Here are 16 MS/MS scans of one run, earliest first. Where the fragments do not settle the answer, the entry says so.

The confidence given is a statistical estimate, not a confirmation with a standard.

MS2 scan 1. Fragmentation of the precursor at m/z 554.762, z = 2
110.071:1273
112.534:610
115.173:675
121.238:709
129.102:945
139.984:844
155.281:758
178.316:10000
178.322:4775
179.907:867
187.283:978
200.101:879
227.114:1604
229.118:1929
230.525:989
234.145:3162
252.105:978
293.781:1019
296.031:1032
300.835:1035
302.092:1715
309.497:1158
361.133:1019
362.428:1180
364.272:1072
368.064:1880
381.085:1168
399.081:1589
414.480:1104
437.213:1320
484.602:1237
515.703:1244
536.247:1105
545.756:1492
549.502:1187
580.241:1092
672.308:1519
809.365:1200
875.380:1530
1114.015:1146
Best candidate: VEAHWHDSK
Confidence: 99%
Explained peaks: 110.071: imm(H); 129.102: y1-H2O+; 229.118: b2+; 234.145: y2+; 437.213: b4+; 545.756: precursor-H2O++; 672.308: y5+; 809.365: y6+; 875.380: b7+

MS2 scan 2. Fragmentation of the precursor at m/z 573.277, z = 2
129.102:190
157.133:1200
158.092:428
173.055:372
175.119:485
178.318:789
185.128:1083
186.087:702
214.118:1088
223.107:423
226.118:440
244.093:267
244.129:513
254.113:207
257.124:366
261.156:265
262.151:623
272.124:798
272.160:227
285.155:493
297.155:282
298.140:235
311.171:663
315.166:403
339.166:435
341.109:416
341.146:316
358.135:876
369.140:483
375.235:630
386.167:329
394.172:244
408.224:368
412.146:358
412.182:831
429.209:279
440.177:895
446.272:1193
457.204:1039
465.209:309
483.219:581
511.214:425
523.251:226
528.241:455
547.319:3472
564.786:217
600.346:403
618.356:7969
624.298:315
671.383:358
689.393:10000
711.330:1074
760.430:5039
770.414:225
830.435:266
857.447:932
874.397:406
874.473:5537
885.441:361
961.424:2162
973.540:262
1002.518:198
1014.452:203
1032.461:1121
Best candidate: IASYSTDFNK
Confidence: 90%
Explained peaks: 129.102: y1-H2O+; 157.133: a2+; 185.128: b2+; 244.129: y2-NH3+; 261.156: y2+; 272.160: b3+; 408.224: y3+; 523.251: y4+; 624.298: y5+; 711.330: y6+; 874.397: y7+; 961.424: y8+; 1014.452: y9-H2O+; 1032.461: y9+
Probable second peptide in the scan: GDVNAAATALSR, charge 2, m/z 573.30; its peaks: 173.055: b2+; 175.119: y1+; 262.151: y2+; 272.124: b3+; 375.235: y3+; 386.167: b4+; 446.272: y4+; 457.204: b5+; 528.241: b6+; 547.319: y5+; 618.356: y6+; 689.393: y7+; 760.430: y8+; 874.473: y9+; 973.540: y10+

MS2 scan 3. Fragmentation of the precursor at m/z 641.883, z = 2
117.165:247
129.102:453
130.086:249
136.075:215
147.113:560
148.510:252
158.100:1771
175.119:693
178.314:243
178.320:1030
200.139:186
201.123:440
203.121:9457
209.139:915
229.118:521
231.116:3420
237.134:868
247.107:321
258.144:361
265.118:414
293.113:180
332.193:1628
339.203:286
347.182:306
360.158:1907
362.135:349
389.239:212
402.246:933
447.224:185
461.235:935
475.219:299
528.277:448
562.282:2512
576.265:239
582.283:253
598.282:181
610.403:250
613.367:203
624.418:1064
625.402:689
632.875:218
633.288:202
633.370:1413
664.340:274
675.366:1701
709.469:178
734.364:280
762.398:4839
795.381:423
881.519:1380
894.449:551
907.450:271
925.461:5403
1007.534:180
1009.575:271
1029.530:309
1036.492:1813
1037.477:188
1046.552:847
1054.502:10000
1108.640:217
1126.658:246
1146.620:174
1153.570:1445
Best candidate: RLQLVVGDQVR
Confidence: 90%
Explained peaks: 175.119: y1+; 402.246: y3+; 610.403: b5+; 632.875: precursor-H2O++; 633.370: precursor-NH3++; 709.469: b6+; 881.519: b8+; 1009.575: b9+; 1108.640: b10+; 1126.658: y10+
Probable second peptide in the scan: HVQVAEMVIEK, charge 2, m/z 641.85; its peaks: 147.113: y1+; 237.134: b2+; 389.239: y3+; 664.340: b6+; 795.381: b7+; 894.449: b8+; 1007.534: b9+; 1046.552: y9+

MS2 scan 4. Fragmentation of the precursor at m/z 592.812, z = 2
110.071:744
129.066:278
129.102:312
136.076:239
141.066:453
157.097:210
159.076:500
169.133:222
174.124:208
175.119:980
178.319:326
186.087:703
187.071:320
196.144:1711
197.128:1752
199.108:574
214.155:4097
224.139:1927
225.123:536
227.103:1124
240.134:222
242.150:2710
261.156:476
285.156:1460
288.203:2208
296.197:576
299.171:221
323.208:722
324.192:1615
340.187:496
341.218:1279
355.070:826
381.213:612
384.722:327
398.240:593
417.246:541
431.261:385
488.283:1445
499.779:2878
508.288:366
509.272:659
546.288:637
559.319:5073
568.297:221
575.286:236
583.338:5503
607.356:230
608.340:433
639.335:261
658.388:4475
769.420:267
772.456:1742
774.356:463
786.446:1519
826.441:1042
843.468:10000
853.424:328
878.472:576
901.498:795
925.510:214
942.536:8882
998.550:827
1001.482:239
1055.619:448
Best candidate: GEPELLDAVNK
Confidence: 90%
Explained peaks: 129.102: y1-H2O+; 159.076: a2+; 187.071: b2+; 261.156: y2+; 431.261: y4+; 499.779: y9++; 546.288: y5+; 639.335: b6+; 772.456: y7+; 901.498: y8+; 998.550: y9+

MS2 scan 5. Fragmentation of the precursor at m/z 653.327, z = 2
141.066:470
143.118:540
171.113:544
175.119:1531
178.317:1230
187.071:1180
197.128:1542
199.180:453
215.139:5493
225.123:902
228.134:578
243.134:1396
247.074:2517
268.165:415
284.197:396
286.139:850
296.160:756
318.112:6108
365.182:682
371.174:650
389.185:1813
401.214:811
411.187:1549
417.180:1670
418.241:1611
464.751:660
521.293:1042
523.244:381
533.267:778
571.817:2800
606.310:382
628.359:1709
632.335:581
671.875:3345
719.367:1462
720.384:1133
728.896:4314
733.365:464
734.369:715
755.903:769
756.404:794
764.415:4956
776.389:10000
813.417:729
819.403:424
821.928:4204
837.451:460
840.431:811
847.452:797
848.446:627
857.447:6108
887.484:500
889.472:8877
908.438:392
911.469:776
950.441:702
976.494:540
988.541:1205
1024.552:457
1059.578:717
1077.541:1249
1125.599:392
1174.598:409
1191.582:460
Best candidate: MDAVIGSVDGSVR
Confidence: 75%
Close rivals: MDAVLGSVDGSVR 25%
Explained peaks (first sequence): 175.119: y1+; 247.074: b2+; 284.197: int AVI; 286.139: int DAV; 318.112: b3+; 389.185: a4+; 401.214: y4-NH3+; 417.180: b4+; 418.241: y4+; 533.267: y5+; 632.335: y6+; 719.367: y7+; 776.389: y8+; 889.472: y9+; 988.541: y10+; 1059.578: y11+; 1174.598: y12+

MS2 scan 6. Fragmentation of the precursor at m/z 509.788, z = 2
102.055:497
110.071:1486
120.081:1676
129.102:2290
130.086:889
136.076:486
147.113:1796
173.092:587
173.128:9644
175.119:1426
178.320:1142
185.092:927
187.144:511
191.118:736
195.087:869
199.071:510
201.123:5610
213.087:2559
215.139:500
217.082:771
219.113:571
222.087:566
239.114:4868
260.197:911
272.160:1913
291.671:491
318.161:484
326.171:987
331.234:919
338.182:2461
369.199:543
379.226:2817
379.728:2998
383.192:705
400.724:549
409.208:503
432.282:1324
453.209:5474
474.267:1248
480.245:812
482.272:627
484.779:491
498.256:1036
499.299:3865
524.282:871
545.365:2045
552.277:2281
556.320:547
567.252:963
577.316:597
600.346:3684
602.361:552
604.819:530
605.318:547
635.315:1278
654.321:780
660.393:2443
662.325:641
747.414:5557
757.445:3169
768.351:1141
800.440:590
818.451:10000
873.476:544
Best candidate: SLAFTPNIR
Confidence: 99%
Explained peaks: 120.081: imm(F); 173.128: a2+; 175.119: y1+; 191.118: int AF-CO; 201.123: b2+; 219.113: int AF; 272.160: b3+; 291.671: y5-H2O++; 400.724: y7-H2O++; 482.272: y4-NH3+; 499.299: y4+; 600.346: y5+; 747.414: y6+; 800.440: y7-H2O+; 818.451: y7+
Probable second peptide in the scan: THVDVTDPDLTALK, charge 3, m/z 508.93; its peaks: 147.113: y1+; 239.114: b2+; 260.197: y2+; 331.234: y3+; 338.182: b3+; 432.282: y4+; 453.209: b4+; 545.365: y5+; 552.277: b5+; 660.393: y6+; 757.445: y7+; 768.351: b7+

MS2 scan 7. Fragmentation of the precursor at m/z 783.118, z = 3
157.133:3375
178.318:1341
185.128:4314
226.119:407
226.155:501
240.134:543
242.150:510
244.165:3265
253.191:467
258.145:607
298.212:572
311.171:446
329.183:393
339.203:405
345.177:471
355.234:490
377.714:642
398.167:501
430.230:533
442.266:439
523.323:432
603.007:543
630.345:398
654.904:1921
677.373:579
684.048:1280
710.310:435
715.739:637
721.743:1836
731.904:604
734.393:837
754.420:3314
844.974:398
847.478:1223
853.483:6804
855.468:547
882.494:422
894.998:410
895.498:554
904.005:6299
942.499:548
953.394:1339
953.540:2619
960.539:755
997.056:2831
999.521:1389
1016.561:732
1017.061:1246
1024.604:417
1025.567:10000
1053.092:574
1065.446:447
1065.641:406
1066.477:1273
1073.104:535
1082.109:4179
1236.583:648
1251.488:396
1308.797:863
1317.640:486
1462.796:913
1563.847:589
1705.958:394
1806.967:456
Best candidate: ALLGSVTPNPDKRAIALSIGEPK
Confidence: 90%
Explained peaks: 157.133: a2+; 185.128: b2+; 226.155: y2-H2O+; 240.134: int LGS-H2O; 244.165: y2+; 258.145: int LGS; 298.212: b3+; 345.177: int GSVT; 355.234: b4+; 430.230: y4+; 442.266: b5+; 523.323: b6-H2O+; 630.345: y6+; 684.048: y20+++; 721.743: y21+++; 844.974: y16-NH3++; 853.483: b9+; 894.998: y17-H2O++; 895.498: y17-NH3++; 904.005: y17++; 953.540: y18++; 997.056: y19++; 1016.561: y20-H2O++; 1017.061: y20-NH3++; 1025.567: y20++; 1073.104: y21-H2O++; 1082.109: y21++; 1705.958: y16+
Probable second peptide in the scan: HLQAAGVGLLSATEGSTPPAVSGAR, charge 3, m/z 783.08; its peaks: 677.373: b7+; 734.393: b8+; 754.420: y8+; 847.478: b9+; 855.468: y9+; 942.499: y10+; 999.521: y11+

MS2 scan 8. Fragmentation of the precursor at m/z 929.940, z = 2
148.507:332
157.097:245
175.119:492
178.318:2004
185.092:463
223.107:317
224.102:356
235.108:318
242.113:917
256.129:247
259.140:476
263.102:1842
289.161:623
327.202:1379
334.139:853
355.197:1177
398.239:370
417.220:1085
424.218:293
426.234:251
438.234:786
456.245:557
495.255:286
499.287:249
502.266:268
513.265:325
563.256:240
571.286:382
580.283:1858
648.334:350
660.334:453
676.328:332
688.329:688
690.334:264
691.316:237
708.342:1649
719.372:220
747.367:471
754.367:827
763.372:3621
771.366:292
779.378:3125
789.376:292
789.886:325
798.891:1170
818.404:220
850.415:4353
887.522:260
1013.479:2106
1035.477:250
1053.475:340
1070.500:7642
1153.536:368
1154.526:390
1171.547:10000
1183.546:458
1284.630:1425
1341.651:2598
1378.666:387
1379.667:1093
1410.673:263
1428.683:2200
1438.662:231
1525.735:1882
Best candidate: FDAPSGLTGYAAQYQNR
Confidence: 99%
Explained peaks: 157.097: int PS-CO; 175.119: y1+; 185.092: int PS; 224.102: int PSG-H2O; 235.108: a2+; 242.113: int PSG; 256.129: int APS; 263.102: b2+; 289.161: y2+; 334.139: b3+; 355.197: int PSGL; 417.220: y3+; 456.245: int PSGLT; 513.265: int PSGLTG; 563.256: y4-NH3+; 580.283: y4+; 660.334: a7+; 688.329: b7+; 691.316: y5-NH3+; 708.342: y5+; 754.367: y14-H2O++; 763.372: y14++; 771.366: b8-H2O+; 779.378: y6+; 789.376: b8+; 789.886: y15-H2O++; 798.891: y15++; 850.415: y7+; 1013.479: y8+; 1053.475: y9-NH3+; 1070.500: y9+; 1153.536: y10-H2O+; 1154.526: y10-NH3+; 1171.547: y10+; 1284.630: y11+; 1341.651: y12+; 1410.673: y13-H2O+; 1428.683: y13+; 1525.735: y14+

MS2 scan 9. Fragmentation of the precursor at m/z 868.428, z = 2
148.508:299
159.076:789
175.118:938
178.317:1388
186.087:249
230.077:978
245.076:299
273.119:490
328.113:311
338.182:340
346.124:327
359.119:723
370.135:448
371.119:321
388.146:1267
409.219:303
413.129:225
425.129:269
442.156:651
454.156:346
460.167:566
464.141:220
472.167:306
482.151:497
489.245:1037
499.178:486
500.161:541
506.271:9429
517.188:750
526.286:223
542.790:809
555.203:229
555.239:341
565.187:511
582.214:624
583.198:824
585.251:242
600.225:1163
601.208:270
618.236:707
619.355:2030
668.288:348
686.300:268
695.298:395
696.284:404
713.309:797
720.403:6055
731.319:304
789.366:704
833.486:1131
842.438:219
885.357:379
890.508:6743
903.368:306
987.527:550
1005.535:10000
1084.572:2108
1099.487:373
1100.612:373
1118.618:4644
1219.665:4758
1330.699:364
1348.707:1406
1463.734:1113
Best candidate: SANDETIDGITLPAYR
Confidence: 50%
Close rivals: SANDETLDGITLPAYR 50%
Explained peaks (first sequence): 159.076: b2+; 175.118: y1+; 186.087: int AN; 230.077: int ND; 245.076: int DE; 273.119: b3+; 328.113: int DET-H2O; 338.182: y2+; 346.124: int DET; 359.119: int NDE; 370.135: b4-H2O+; 371.119: b4-NH3+; 388.146: b4+; 409.219: y3+; 460.167: int NDET; 489.245: y4-NH3+; 499.178: b5-H2O+; 500.161: b5-NH3+; 506.271: y4+; 517.188: b5+; 600.225: b6-H2O+; 601.208: b6-NH3+; 618.236: b6+; 619.355: y5+; 713.309: b7-H2O+; 720.403: y6+; 731.319: b7+; 833.486: y7+; 885.357: b9-H2O+; 890.508: y8+; 903.368: b9+; 987.527: y9-H2O+; 1005.535: y9+; 1099.487: b11-H2O+; 1100.612: y10-H2O+; 1118.618: y10+; 1219.665: y11+; 1330.699: y12-H2O+; 1348.707: y12+; 1463.734: y13+

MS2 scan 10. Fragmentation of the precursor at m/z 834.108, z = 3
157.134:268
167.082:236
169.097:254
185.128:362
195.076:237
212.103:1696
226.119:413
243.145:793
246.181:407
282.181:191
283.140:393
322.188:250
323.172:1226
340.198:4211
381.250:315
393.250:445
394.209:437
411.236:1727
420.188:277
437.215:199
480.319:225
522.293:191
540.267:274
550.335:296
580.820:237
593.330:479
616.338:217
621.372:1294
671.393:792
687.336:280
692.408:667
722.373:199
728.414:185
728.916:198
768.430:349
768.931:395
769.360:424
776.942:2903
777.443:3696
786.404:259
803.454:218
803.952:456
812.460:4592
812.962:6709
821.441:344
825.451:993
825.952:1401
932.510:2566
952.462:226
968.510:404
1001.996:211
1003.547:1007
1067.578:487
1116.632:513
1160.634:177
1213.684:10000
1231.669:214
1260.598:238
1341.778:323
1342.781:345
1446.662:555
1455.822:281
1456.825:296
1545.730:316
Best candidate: ALLTVVTTGVVGETYNIGGHNEQK
Confidence: 90%
Explained peaks: 157.134: a2+; 185.128: b2+; 381.250: b4-H2O+; 480.319: b5-H2O+; 769.360: y7+; 952.462: y18++; 1001.996: y19++; 1260.598: y11+; 1446.662: y13+; 1545.730: y14+

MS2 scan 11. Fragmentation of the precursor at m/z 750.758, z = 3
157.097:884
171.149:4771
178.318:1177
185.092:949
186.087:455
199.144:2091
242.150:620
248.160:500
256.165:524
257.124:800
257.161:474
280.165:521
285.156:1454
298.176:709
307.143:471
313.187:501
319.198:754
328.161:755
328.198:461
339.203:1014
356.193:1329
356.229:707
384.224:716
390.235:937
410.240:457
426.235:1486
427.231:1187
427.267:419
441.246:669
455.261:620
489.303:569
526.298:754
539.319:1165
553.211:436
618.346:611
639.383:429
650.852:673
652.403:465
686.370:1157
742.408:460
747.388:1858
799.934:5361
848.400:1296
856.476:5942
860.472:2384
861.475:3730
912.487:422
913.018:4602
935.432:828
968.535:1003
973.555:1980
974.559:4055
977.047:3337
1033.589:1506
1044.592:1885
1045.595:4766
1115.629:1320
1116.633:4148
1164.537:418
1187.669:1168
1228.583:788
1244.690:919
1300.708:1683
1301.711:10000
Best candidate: SPLQLIVQASLQESGGRPITR
Confidence: 90%
Explained peaks: 157.097: a2+; 185.092: b2+; 280.165: b3-H2O+; 298.176: b3+; 339.203: int PLQ; 426.235: b4+; 539.319: b5+; 650.852: y12++; 652.403: b6+; 686.370: y13++; 799.934: y15++; 856.476: y16++; 913.018: y17++; 968.535: y18-NH3++; 977.047: y18++; 1033.589: y19++; 1300.708: y12+
Probable second peptide in the scan: VVGGAAALLEEVAATK, charge 2, m/z 749.93; its peaks: 199.144: b2+; 248.160: y2+; 256.165: b3+; 313.187: b4+; 319.198: y3+; 384.224: b5+; 390.235: y4+; 455.261: b6+; 489.303: y5+; 526.298: b7+; 618.346: y6+; 639.383: b8+; 747.388: y7+; 860.472: y8+; 973.555: y9+; 1044.592: y10+; 1115.629: y11+

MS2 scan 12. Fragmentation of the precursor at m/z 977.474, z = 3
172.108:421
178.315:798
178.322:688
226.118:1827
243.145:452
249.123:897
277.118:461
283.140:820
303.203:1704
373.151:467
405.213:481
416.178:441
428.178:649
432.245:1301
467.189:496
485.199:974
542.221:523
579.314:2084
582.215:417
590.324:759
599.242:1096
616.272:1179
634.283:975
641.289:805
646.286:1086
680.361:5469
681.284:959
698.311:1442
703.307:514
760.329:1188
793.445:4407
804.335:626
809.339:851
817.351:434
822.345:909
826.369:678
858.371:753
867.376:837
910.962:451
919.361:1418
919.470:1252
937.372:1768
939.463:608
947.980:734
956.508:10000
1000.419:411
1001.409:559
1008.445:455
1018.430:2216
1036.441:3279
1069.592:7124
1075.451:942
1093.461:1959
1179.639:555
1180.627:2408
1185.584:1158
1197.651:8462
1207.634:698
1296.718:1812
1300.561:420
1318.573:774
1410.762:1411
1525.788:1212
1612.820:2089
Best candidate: EFNKDGMDVGPQSDNVQLYITFEGVK
Confidence: 90%
Explained peaks: 226.118: int PQ; 243.145: int NK; 249.123: a2+; 277.118: b2+; 283.140: int GPQ; 303.203: y3+; 373.151: b3-H2O+; 405.213: int QLY; 416.178: int SDNV; 428.178: int PQSD; 432.245: y4+; 542.221: int PQSDN; 579.314: y5+; 590.324: y10-H2O++; 616.272: b5-H2O+; 634.283: b5+; 641.289: int PQSDNV; 680.361: y6+; 703.307: b13++; 793.445: y7+; 804.335: b7-H2O+; 822.345: b7+; 858.371: b16-H2O++; 867.376: b16++; 910.962: y16-NH3++; 919.361: b8-H2O+; 919.470: y16++; 937.372: b8+; 939.463: y17-NH3++; 947.980: y17++; 956.508: y8+; 1008.445: a9+; 1018.430: b9-H2O+; 1036.441: b9+; 1069.592: y9+; 1075.451: b10-H2O+; 1093.461: b10+; 1179.639: y10-H2O+; 1180.627: y10-NH3+; 1197.651: y10+; 1296.718: y11+; 1300.561: b12-H2O+; 1318.573: b12+; 1410.762: y12+; 1525.788: y13+; 1612.820: y14+

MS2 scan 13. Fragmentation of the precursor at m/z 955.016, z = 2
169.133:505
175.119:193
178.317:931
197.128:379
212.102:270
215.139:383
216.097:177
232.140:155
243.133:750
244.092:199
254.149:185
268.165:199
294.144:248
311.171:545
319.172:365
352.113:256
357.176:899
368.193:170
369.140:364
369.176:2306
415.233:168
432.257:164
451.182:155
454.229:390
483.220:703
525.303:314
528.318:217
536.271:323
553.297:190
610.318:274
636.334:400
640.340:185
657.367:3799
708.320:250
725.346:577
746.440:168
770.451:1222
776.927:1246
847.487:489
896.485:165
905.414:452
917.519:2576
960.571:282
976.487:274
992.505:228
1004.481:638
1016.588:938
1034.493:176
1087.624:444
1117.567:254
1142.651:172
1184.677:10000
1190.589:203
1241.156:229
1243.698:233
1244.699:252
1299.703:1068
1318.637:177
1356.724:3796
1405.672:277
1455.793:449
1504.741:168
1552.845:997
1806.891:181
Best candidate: LENPVGDPAVFLPQLSGR
Confidence: 99%
Explained peaks: 169.133: int PV-CO; 175.119: y1+; 197.128: int PV; 212.102: int NP; 215.139: a2+; 216.097: int EN-CO; 232.140: y2+; 243.133: b2+; 244.092: int EN; 254.149: int PVG; 268.165: int PAV; 311.171: int NPV; 319.172: y3+; 357.176: b3+; 368.193: int NPVG; 369.176: int PVGD; 415.233: y4-NH3+; 432.257: y4+; 454.229: b4+; 525.303: a5+; 528.318: int PAVFL; 536.271: b5-NH3+; 553.297: b5+; 610.318: b6+; 640.340: y6-NH3+; 657.367: y6+; 708.320: b7-NH3+; 725.346: b7+; 770.451: y7+; 776.927: y15++; 917.519: y8+; 992.505: b10+; 1016.588: y9+; 1087.624: y10+; 1184.677: y11+; 1299.703: y12+; 1356.724: y13+; 1455.793: y14+; 1552.845: y15+

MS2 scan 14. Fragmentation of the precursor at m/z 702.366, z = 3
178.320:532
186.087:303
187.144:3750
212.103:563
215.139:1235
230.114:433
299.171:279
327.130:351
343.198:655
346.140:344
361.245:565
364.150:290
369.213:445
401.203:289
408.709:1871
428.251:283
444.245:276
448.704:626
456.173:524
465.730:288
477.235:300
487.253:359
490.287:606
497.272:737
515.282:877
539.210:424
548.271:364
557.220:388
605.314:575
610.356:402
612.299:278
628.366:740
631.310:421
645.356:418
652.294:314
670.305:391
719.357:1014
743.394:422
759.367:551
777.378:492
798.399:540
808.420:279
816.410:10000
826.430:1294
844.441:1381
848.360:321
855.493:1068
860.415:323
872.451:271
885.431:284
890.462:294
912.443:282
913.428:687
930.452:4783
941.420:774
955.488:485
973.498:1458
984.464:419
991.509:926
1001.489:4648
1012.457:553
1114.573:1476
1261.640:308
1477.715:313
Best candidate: TLQTAIDTFLANPNDETLK
Confidence: 99%
Explained peaks: 186.087: int AN; 187.144: a2+; 212.103: int NP; 215.139: b2+; 230.114: int QT; 299.171: int LAN; 327.130: int PND; 343.198: b3+; 346.140: int DTF-H2O; 361.245: y3+; 364.150: int DTF; 401.203: int TAID; 408.709: y7++; 444.245: b4+; 456.173: int PNDE; 465.730: y8++; 477.235: int IDTF; 490.287: y4+; 497.272: b5-H2O+; 515.282: b5+; 557.220: int PNDET; 605.314: y5+; 610.356: b6-H2O+; 628.366: b6+; 670.305: int PNDETL; 719.357: y6+; 743.394: b7+; 798.399: y7-H2O+; 816.410: y7+; 826.430: b8-H2O+; 844.441: b8+; 912.443: y8-H2O+; 913.428: y8-NH3+; 930.452: y8+; 973.498: b9-H2O+; 984.464: y9-NH3+; 991.509: b9+; 1001.489: y9+; 1114.573: y10+; 1261.640: y11+; 1477.715: y13+

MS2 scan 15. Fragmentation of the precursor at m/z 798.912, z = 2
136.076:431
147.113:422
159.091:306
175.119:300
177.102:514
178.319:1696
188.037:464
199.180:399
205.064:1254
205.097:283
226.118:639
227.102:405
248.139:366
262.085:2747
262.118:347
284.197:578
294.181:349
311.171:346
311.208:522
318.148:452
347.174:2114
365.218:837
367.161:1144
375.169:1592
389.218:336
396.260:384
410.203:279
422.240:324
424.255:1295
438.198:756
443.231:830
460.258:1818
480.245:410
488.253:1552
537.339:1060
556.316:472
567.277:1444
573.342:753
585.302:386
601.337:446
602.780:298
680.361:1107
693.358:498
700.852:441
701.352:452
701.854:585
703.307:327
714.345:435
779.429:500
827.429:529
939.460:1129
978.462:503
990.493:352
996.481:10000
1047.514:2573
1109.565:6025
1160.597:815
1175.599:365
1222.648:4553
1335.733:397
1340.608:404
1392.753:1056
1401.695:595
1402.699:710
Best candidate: GM[Oxidation]GLLLGC[Carbamidomethyl]VLSDAFK
Confidence: 50%
Close rivals: GM[Oxidation]GLLIGC[Carbamidomethyl]VLSDAFK 50%
Explained peaks (first sequence): 147.113: y1+; 205.064: b2+; 262.085: b3+; 284.197: int GLL; 294.181: y2+; 311.171: b4-CH4SO+; 318.148: int M[Oxidation]GL; 347.174: a4+; 365.218: y3+; 375.169: b4+; 424.255: b5-CH4SO+; 460.258: a5+; 480.245: y4+; 488.253: b5+; 537.339: b6-CH4SO+; 567.277: y5+; 573.342: a6+; 601.337: b6+; 680.361: y6+; 779.429: y7+; 939.460: y8+; 978.462: y9-H2O+; 996.481: y9+; 1109.565: y10+; 1222.648: y11+; 1335.733: y12+; 1392.753: y13+

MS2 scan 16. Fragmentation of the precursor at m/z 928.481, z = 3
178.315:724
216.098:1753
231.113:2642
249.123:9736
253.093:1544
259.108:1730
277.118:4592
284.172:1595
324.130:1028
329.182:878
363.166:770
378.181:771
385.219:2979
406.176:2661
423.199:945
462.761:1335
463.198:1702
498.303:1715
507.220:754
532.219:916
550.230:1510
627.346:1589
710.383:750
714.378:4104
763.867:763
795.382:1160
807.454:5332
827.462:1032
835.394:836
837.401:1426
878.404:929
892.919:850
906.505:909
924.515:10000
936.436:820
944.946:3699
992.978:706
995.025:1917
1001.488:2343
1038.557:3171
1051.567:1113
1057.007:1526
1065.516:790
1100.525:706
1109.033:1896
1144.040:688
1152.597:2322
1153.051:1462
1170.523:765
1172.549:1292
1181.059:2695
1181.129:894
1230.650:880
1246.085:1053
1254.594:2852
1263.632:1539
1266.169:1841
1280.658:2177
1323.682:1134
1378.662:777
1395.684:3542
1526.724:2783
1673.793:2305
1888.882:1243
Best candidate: HDAVC[Carbamidomethyl]VLPYDPLRDEVVLIEQFR
Confidence: 90%
Explained peaks: 253.093: b2+; 324.130: b3+; 423.199: b4+; 795.382: b7+; 807.454: y13++; 995.025: y16++; 1051.567: y17++; 1170.523: b10+; 1230.650: y20++; 1266.169: y21++; 1323.682: y22++
Probable second peptide in the scan: EFFGSSQLSQFMDQNNPLSEITHK, charge 3, m/z 928.77; its peaks: 277.118: b2+; 284.172: y2+; 385.219: y3+; 498.303: y4+; 627.346: y5+; 714.378: y6+; 827.462: y7+; 924.515: y8+; 1038.557: y9+; 1152.597: y10+; 1280.658: y11+; 1395.684: y12+; 1526.724: y13+; 1673.793: y14+; 1888.882: y16+

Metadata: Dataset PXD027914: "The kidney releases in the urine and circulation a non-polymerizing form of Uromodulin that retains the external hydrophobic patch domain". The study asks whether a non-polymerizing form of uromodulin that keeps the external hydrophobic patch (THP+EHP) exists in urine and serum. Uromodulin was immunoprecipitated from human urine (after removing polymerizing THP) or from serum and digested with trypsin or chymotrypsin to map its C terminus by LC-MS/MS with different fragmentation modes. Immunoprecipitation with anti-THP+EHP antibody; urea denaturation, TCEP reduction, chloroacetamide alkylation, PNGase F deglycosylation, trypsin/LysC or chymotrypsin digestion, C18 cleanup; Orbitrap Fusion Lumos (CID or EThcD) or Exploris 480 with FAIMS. Cleaved with trypsin. Fragment ions were generated by HCD.